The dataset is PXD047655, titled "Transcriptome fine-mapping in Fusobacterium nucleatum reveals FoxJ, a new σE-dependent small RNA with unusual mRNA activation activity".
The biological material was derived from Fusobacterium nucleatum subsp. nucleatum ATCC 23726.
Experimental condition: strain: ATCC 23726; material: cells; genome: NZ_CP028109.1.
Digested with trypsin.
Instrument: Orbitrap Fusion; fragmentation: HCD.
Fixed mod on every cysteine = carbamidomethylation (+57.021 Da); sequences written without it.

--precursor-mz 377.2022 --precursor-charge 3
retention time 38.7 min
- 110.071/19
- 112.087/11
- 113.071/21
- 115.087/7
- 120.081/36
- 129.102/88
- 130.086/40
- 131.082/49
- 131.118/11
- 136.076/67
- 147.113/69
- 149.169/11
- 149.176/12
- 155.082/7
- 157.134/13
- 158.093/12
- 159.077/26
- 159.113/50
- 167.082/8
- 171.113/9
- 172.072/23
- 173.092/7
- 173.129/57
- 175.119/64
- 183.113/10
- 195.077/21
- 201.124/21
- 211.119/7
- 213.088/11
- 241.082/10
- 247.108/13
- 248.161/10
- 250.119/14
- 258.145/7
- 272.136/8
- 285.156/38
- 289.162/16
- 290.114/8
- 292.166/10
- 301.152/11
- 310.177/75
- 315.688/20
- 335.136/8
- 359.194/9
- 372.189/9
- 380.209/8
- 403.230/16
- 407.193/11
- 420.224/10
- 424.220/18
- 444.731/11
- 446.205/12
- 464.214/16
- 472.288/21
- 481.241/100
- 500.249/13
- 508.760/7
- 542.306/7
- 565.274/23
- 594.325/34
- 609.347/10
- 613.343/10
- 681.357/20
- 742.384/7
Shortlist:
1. LQEEARLDR, 45%
2. LQEEARIDR, 45%
Leucine and isoleucine cannot be told apart here.
Assignments (top candidate): R-NH3 immonium at 112.09; y1-NH3 at 158.09; y1 at 175.12; y2-H2O at 272.14; y5^2 at 315.69; y6^2 at 380.21; y3 at 403.23; y7^2 at 444.73; y8-NH3^2 at 500.25; y8^2 at 508.76; y4-NH3 at 542.31; y5-NH3 at 613.34; y6-NH3 at 742.38
Likely co-fragmented peptide: ASLGNYK, charge 2, m/z 376.70; its peaks: y1 at 147.11; b2 at 159.08; y2 at 310.18; y3 at 424.22; y4 at 481.24; y5 at 594.33; y6 at 681.36